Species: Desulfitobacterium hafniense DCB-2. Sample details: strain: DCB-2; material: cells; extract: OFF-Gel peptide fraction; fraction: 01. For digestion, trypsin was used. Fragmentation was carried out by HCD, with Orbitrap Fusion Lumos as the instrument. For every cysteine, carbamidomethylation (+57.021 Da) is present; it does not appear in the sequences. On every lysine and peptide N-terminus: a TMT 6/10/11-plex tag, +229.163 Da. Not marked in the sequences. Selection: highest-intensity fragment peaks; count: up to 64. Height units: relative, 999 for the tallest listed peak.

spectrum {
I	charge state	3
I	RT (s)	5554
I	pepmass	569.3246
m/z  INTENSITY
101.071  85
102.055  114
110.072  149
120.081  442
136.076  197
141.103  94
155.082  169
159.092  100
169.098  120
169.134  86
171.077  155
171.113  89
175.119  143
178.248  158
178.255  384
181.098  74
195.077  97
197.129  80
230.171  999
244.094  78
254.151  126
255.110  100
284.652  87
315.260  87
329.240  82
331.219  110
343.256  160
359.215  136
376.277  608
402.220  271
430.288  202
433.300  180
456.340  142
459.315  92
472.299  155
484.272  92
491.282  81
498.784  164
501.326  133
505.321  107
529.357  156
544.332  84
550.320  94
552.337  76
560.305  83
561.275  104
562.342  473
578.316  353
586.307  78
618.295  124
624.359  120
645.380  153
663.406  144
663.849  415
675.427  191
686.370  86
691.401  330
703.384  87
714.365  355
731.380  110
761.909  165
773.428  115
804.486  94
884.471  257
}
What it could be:
  GDPSQLGFLGEK 0.99
Modifications: only the fixed ones
Precursor error: +3.9 ppm
Backbone bonds with an ion: 8 of 11
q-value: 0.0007
Protein: Chromosomal replication initiator DnaA domain protein (Dhaf_2996, B8FYU6)
Protein positions: 126-137
Species: Desulfitobacterium hafniense
Observed mass: 1704.952 Da
Stretches of unproven order: G1-D2, P3-S4, L6-G7
Peaks accounted for: 376.28: y1+; 505.32: y2+; 562.34: y3+; 675.43: y4+; 402.22: b2+; 586.31: b4+; 714.37: b5+; 884.47: b7+; 544.33: y3-H2O+; 804.49: y5-H2O+; 686.37: a5+; 101.07: immonium Q; 102.06: immonium E; 120.08: immonium F; 230.17: whole tag